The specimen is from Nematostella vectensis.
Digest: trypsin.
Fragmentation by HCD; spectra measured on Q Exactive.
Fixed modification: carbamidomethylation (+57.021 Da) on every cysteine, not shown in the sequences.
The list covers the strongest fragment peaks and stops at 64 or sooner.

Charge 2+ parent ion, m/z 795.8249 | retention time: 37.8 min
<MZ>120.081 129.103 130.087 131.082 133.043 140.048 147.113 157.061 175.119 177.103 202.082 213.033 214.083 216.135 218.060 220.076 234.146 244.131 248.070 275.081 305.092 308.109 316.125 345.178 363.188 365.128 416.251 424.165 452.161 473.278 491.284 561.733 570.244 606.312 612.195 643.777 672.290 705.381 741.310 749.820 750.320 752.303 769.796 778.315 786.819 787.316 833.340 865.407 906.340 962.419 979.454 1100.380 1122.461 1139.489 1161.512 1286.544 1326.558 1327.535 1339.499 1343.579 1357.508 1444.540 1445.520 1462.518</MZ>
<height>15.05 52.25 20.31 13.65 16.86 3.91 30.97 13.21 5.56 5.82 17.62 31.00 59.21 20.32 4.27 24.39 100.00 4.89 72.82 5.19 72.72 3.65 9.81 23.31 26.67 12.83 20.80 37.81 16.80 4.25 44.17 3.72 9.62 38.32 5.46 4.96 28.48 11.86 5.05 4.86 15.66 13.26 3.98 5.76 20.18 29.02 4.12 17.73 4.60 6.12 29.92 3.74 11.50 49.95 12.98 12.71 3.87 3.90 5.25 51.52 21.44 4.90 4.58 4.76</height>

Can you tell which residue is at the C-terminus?
The residue is lysine (K).

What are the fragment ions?
147.113: y1 +K, 234.146: y2 +S, 363.188: y3 +E, 491.284: y4 +K, 606.312: y5 +D, 705.381: y6 +V, 865.407: y7 +C, 979.454: y8 +N, 1139.489: y9 +C, 570.244: y9(2+), 1286.544: y10 +F, 643.777: y10(2+), 1343.579: y11 +G, 672.290: y11(2+), 752.303: y12(2+) +C, 248.070: b2 +SC, 305.092: b3 +G, 452.161: b4 +F, 612.195: b5 +C, 1357.508: b11, 1444.540: b12 +S, 129.103: y1-H2O, 130.087: y1-NH3, 216.135: y2-H2O, 345.178: y3-H2O, 473.278: y4-H2O, 962.419: y8-NH3, 1122.461: y9-NH3, 561.733: y9-NH3(2+), 1326.558: y11-NH3, 1339.499: b11-H2O, 220.076: a2, 424.165: a4, 786.819: p-H2O(2+), 787.316: p-NH3(2+), 218.060: internal CG, 244.131: internal DK, 275.081: internal CN, 308.109: internal FC, 365.128: internal CGF, 120.081: Imm-F, 133.043: Imm-C(cam)

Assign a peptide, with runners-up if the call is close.
SCGFCNCVDKESK [99%]